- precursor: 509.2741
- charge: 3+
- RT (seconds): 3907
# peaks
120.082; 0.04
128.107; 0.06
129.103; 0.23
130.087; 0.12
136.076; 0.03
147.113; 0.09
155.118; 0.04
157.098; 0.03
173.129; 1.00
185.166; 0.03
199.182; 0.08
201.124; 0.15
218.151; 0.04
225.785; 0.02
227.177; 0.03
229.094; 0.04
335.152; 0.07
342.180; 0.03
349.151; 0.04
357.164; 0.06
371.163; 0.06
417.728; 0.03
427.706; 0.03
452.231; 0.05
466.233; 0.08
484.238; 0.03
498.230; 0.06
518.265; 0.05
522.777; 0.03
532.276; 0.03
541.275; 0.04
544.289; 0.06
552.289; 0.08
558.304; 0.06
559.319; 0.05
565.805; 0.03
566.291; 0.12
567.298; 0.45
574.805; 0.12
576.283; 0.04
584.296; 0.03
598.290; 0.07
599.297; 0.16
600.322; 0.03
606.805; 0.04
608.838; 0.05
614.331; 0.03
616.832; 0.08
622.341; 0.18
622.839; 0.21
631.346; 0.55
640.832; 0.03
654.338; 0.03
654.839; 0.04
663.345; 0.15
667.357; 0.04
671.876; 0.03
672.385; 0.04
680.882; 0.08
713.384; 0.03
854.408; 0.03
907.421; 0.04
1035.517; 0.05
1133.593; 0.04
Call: TVLIM[+15.9949]ELINNIAK plus a potassium ion in place of a proton (+37.956 Da), site not determined (prob. 0.90)
Measured neutral mass: 1524.800 Da
Interpreted peaks:
mz,ion
147.113,y1
218.151,y2
559.319,y5
606.805,y10²⁺
663.345,y11²⁺
201.124,b2
854.408,b7
129.103,y1-H2O
130.087,y1-NH3
1035.517,y9-CH4SO
574.805,y10-CH4SO²⁺
598.290,y10-NH3²⁺
631.346,y11-CH4SO²⁺
654.338,y11-H2O²⁺
654.839,y11-NH3²⁺
173.129,a2
342.180,INN internal

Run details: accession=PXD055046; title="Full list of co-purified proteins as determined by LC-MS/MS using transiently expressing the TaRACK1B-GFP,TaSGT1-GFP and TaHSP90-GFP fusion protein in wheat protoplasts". Derived from Triticum aestivum. The sample: material: protoplasts; genotype: transient expression of TaSGT1-GFP; treatment: bait TaSGT1-GFP; time: 16 h after transfection; extract: immunoprecipitation eluate. The protein sample was treated with trypsin for digestion. MS2 fragmentation method: HCD.